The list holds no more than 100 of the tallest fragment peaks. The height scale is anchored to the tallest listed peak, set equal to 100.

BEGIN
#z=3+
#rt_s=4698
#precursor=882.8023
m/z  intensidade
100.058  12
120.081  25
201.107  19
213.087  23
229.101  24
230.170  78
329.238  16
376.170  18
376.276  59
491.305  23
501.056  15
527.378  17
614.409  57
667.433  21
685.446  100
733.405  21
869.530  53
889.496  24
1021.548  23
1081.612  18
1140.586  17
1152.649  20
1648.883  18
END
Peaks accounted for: 376.276 = y1 +K[+229.1629], 491.305 = y2 +D, 733.405 = y4 +NQ, 889.496 = y6 +GV, 329.238 = b1 +[+229.1629]-V, 527.378 = b3 +VV, 614.409 = b4 +S, 685.446 = b5 +A, 869.530 = b7 +PS, 1081.612 = b9 +PD, 1152.649 = b10 +A, 667.433 = b5-H2O, 201.107 = int PM-CO, 213.087 = int PD, 229.101 = int PM, 376.170 = int PMF, 120.081 = F immonium, 230.170 = whole tag
Best match: [+229.1629]-VVVSAPSPDAPMFVMGVNQDK[+229.1629] - 99%
Chemical formula: C112[13C]8H194N26[15N]2O34S2; Explained intensity: 88%; Protein match: Glyceraldehyde-3-phosphate dehydrogenase 2 (gapdh-2, Q5MJ86); Protein positions: 118-138; Protein's organism: Danio rerio; Observed mass: 2645.385 Da; Order not fixed by the main ion series: P6-S7, P8-D9, P11-M15, G16-V17, N18-Q19

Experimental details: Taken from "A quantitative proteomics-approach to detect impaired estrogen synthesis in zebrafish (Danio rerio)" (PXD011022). Organism: Danio rerio. Sample details: material: testis; time: 21 days exposure. Enzymatic digestion was performed using trypsin. Analysis was carried out on Q Exactive.